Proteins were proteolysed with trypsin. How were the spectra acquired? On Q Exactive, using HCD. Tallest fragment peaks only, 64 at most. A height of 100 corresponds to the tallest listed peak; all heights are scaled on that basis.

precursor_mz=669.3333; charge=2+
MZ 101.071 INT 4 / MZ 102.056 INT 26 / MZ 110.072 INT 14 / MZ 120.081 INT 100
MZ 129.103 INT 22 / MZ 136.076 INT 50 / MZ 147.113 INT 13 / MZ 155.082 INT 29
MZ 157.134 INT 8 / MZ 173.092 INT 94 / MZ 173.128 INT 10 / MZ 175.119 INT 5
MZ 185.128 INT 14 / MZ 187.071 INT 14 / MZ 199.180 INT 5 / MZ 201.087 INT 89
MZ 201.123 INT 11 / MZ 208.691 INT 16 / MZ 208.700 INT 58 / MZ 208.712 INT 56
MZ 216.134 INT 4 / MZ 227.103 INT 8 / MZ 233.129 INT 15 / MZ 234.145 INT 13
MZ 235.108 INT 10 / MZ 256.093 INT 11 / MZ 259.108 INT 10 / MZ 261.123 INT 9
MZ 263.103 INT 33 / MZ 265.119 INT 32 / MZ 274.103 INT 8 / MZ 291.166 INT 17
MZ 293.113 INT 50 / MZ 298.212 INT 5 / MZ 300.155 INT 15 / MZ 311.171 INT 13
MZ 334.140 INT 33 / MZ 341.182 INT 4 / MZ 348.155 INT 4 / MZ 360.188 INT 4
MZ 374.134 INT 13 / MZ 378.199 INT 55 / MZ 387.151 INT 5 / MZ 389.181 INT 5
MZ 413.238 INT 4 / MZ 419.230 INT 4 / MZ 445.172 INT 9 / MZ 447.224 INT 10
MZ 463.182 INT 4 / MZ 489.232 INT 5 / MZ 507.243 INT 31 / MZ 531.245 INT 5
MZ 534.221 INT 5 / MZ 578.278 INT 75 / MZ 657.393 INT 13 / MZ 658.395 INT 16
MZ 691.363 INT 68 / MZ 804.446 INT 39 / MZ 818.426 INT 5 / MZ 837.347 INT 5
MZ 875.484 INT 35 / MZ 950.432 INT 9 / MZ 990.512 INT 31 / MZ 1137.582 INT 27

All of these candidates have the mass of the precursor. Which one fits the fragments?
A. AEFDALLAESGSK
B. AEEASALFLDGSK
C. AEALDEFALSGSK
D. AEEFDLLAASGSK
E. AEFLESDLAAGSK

Candidate A.

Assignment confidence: very strong
Peak assignments:
102.056	imm E
120.081	imm F
129.103	y1-H2O+
147.113	y1+
157.134	internal AL-CO
173.092	a2+
185.128	internal AL
187.071	internal DA
201.087	b2+
216.134	y2-H2O+
234.145	y2+
235.108	internal FD-CO
256.093	internal ESG-H2O
263.103	internal FD
274.103	internal ESG
291.166	y3+
298.212	internal ALL
300.155	internal DAL
334.140	internal FDA
348.155	b3+
360.188	y4-H2O+
378.199	y4+
413.238	internal DALL
445.172	b4-H2O+
447.224	internal FDAL
463.182	b4+
489.232	y5-H2O+
507.243	y5+
534.221	b5+
578.278	y6+
691.363	y7+
804.446	y8+
875.484	y9+
990.512	y10+
1137.582	y11+